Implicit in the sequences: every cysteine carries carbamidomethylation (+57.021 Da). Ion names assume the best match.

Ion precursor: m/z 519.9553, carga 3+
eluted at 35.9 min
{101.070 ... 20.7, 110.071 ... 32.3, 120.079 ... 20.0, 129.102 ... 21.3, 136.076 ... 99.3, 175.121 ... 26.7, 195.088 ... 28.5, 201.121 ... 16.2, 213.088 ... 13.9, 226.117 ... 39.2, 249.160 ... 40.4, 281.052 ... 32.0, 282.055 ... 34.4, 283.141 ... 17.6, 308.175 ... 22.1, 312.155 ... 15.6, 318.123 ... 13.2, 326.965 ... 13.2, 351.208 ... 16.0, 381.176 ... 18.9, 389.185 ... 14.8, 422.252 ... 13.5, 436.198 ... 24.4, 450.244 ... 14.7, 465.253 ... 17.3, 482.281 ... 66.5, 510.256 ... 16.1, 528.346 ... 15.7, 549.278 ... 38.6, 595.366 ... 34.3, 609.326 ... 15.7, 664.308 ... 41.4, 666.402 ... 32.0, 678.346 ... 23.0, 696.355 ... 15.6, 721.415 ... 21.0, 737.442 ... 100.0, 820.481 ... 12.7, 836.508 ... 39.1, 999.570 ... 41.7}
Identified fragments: {"Q immonium": 101.070, "H immonium": 110.071, "Y immonium": 136.076, "y1": 175.121, "internal GH": 195.088, "internal PQ": 226.117, "a2": 249.160, "internal GPQ": 283.141, "y4-NH3": 465.253, "y4": 482.281, "y5": 595.366, "y6": 666.402, "y7": 737.442, "y8": 836.508, "y9": 999.570}
Sequence: YLGPQYVAAIGHLR
Confidence: confident
Modifications: none; Theoretical neutral mass: 1556.8463 Da; Bonds covered: 7 of 13; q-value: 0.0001; Protein's organism: Oryctolagus cuniculus; Residues the ladder does not order: Y1-Q5, G11-L13

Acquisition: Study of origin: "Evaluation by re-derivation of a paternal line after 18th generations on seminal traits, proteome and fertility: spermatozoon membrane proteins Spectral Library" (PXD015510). The analysed material came from Oryctolagus cuniculus cuniculus. Recorded for this sample: strain: paternal line R; material: spermatozoa. Digestion protease: trypsin. Acquired on TripleTOF 5600.